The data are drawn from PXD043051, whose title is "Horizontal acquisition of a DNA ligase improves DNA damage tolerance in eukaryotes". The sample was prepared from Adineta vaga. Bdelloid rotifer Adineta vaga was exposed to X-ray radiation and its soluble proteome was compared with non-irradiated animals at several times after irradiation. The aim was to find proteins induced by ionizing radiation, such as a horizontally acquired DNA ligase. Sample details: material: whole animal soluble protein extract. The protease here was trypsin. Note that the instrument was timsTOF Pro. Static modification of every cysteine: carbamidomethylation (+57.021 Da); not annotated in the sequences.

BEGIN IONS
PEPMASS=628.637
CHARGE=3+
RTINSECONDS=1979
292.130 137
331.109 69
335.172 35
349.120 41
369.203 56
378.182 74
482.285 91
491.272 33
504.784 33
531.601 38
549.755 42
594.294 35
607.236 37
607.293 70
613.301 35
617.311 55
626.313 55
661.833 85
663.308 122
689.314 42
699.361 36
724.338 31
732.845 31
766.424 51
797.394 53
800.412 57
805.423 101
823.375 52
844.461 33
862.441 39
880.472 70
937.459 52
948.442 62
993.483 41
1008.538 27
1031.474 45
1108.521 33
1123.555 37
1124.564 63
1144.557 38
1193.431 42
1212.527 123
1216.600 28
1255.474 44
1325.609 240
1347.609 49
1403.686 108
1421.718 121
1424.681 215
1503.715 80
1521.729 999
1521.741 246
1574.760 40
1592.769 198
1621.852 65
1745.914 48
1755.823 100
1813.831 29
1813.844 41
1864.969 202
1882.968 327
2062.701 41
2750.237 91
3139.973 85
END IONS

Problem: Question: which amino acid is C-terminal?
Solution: Lysine, written K.

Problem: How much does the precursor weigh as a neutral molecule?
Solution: Applying (m/z − 1.00728) × 3 yields 1882.889 Da.

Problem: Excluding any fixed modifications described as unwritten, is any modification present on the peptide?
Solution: No, none.

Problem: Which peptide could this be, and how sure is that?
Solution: AGYAPVLDCHTAHIACK
P(correct): 99%
Other possibilities: none found

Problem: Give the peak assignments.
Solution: 292.130 (b3+), 378.182 (y3+), 663.308 (y11++), 699.361 (y6+), 800.412 (y7+), 1212.527 (y10+), 1325.609 (y11+), 1424.681 (y12+), 1503.715 (y13-H2O+), 1521.729 (y13+), 1574.760 (y14-H2O+), 1592.769 (y14+), 1755.823 (y15+)

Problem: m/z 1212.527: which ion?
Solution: The peak at m/z 1212.527 is y10+: the last 10 residues (DCHTAHIACK), charge 1+.